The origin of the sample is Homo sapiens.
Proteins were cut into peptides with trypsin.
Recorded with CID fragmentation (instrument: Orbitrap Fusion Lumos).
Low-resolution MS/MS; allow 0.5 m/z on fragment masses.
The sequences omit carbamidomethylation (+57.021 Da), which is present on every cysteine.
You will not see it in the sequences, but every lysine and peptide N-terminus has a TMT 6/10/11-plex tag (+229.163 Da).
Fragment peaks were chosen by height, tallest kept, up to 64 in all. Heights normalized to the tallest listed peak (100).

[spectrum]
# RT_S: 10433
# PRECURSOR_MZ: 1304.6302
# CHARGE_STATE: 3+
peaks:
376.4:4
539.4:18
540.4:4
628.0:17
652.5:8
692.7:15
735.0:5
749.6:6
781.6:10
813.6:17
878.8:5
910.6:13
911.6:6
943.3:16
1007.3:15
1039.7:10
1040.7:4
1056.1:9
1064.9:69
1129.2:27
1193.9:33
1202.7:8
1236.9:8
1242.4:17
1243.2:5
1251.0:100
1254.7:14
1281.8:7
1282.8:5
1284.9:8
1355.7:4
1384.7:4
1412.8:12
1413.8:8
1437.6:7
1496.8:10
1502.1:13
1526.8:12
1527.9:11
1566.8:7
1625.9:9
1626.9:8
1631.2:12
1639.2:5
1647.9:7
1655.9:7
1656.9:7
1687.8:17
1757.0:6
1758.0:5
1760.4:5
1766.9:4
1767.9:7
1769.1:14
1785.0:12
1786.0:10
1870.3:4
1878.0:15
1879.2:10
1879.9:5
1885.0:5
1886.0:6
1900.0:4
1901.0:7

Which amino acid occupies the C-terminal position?
K, that is, lysine.

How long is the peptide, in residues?
Residues: 25.

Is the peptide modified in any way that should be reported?
None.

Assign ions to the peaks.
376.4 y1
539.4 y2
652.5 y3
781.6 y4
910.6 y5
1039.7 y6
1202.7 y7
1412.8 y9
1526.8 y10
1655.9 y11
1785.0 y12
1900.0 y13
1254.7 b6
628.0 b6++
692.7 b7++
1496.8 b8
1625.9 b9
813.6 b9++
1757.0 b10
1885.0 b11
943.3 b11++
1007.3 b12++
1064.9 b13++
1129.2 b14++
1193.9 b15++
1251.0 b16++
1502.1 b20++
1769.1 b24++
1281.8 y8-H2O
1766.9 y12-H2O
540.4 y2 13C
911.6 y5 13C
1040.7 y6 13C
1282.8 y8-H2O 13C
1413.8 y9 13C
1527.9 y10 13C
1626.9 b9 13C
1656.9 y11 13C
1758.0 b10 13C
1786.0 y12 13C
1886.0 b11 13C

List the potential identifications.
MEEYKDELEMQQDEENLPYEEEIYK
Assignment confidence: confident, 99%
Alternatives: none close

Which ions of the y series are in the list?
y1, y2, y3, y4, y5, y6, y7, y9, y10, y11, y12 and y13.

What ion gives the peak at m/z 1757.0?
The ion at m/z 1757.0 is b10, corresponding to the first 10 residues (MEEYKDELEM), charge 1+.

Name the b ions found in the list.
b6, b7, b8, b9, b10, b11, b12, b13, b14, b15, b16, b20 and b24.

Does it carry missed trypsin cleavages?
1, C-terminal to K5.